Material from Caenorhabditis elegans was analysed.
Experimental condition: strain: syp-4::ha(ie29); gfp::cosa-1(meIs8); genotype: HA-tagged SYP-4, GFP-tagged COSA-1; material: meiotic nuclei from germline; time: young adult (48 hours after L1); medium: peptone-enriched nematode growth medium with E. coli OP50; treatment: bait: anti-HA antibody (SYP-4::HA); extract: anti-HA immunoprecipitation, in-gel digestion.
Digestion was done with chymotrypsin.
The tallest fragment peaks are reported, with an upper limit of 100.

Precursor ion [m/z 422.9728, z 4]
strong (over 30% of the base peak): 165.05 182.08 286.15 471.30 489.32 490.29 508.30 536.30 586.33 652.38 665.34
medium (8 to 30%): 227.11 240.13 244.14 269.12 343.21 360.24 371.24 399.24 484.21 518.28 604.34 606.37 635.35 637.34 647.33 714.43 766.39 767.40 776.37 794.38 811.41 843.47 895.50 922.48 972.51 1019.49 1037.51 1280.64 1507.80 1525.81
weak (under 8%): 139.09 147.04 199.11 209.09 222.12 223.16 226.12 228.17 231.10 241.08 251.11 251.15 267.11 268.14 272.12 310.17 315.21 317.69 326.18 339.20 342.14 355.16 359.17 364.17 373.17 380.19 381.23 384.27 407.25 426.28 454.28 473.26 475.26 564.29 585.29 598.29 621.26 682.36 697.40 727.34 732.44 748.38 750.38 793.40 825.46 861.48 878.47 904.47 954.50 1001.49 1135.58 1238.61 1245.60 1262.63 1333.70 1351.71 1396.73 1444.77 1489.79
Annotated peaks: a_4 = 508.30; b_4 = 536.30; y_5 = 652.38; int(SRVK) = 471.30; b_5 = 665.34; y_1 = 182.08; b_2 = 286.15; b_6 = 794.38; b_2-NH3 = 269.12; y_6 = 767.40; b_8 = 1037.51; int(SR) = 244.14; b_4-H2O = 518.28; b_3 = 399.24; b_8-H2O = 1019.49; y_5-NH3 = 635.35; a_6 = 766.39; a_5 = 637.34; b_10 = 1280.64; a_3 = 371.24; b_12 = 1507.80; b_6-H2O = 776.37; b_5-H2O = 647.33; y_7 = 895.50; int(SRV) = 343.21; b_7 = 922.48; b_10-H2O = 1262.63; b_2-H2O = 268.14; y_2 = 310.17; b_7-H2O = 904.47; int(VK) = 228.17; b_12-H2O = 1489.79; y_9-H2O = 1135.58; int(EKD) = 373.17; y_5-H2O(2+) = 317.69; int(DSR) = 359.17; y_6-NH3 = 750.38; int(EKD-H2O) = 355.16; int(LH) = 251.15; int(HE) = 267.11; y_7-NH3 = 878.47; int(RVK) = 384.27; int(LH-CO) = 223.16; int(RLH) = 407.25; b_3-H2O = 381.23; int(LHE) = 380.19
Leading candidate: ERLHEEKDSRVKY
Assignment confidence: 0.99
Other contenders: none
Chemical formula: C72H117N23O24
Error: -1.2 ppm
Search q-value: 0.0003
Protein: Phosphoethanolamine N-methyltransferase 2 (pmt-2, Q22993)
Position in protein: 265-277
Observed mass: 1687.862 Da
Stretches of unproven order: E1-R2, S9-R10